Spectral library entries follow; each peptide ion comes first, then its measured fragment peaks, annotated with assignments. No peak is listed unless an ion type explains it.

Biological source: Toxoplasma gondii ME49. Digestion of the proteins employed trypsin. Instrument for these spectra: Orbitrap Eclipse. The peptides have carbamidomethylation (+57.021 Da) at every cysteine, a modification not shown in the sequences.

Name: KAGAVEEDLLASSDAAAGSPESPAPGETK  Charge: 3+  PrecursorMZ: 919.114
	Mz 129.102 Int 0.133 y1-H2O+
	Mz 159.076 Int 0.040 internal AS
	Mz 227.103 Int 0.102 internal PE
	Mz 248.160 Int 0.140 y2+
	Mz 272.088 Int 0.078 internal SSD-H2O
	Mz 284.124 Int 0.105 internal PGE
	Mz 290.099 Int 0.066 internal SSD
	Mz 314.135 Int 0.111 internal SPE
	Mz 361.136 Int 0.135 internal ASSD
	Mz 385.171 Int 0.049 internal ESPA
	Mz 427.267 Int 0.109 b5+
	Mz 482.225 Int 0.066 internal PESPA
	Mz 506.752 Int 0.156 y10++
	Mz 513.264 Int 0.083 y5-H2O+
	Mz 513.776 Int 0.076 b10++
	Mz 531.278 Int 1.000 y5+
	Mz 549.296 Int 0.073 b11++
	Mz 550.265 Int 0.057 y11++
	Mz 556.308 Int 0.047 b6+
	Mz 592.813 Int 0.072 b12++
	Mz 602.315 Int 0.053 y6+
	Mz 684.835 Int 0.126 b14-H2O++
	Mz 693.843 Int 0.198 b14++
	Mz 699.367 Int 0.493 y7+
	Mz 720.356 Int 0.044 b15-H2O++
	Mz 729.358 Int 0.086 b15++
	Mz 729.861 Int 0.102 b15++ iso1
	Mz 764.879 Int 0.060 b16++
	Mz 768.382 Int 0.048 y8-H2O+
	Mz 786.399 Int 0.322 y8+
	Mz 800.384 Int 0.146 b8+
	Mz 913.463 Int 0.363 b9+
	Mz 915.440 Int 0.094 y9+
	Mz 1012.495 Int 0.935 y10+
	Mz 1026.546 Int 0.490 b10+
	Mz 1097.586 Int 0.374 b11+
	Mz 1099.526 Int 0.250 y11+
	Mz 1138.540 Int 0.123 y12-H2O+
	Mz 1156.549 Int 0.684 y12+
	Mz 1184.612 Int 0.097 b12+
	Mz 1210.564 Int 0.044 y13-NH3+
	Mz 1227.587 Int 0.286 y13+
	Mz 1298.631 Int 0.125 y14+
	Mz 1386.683 Int 0.095 b14+
	Mz 1457.705 Int 0.066 b15+
	Mz 1528.740 Int 0.078 b16+
	Mz 1599.781 Int 0.062 b17+
	Mz 1743.826 Int 0.074 b19+
Estimated probability: 0.99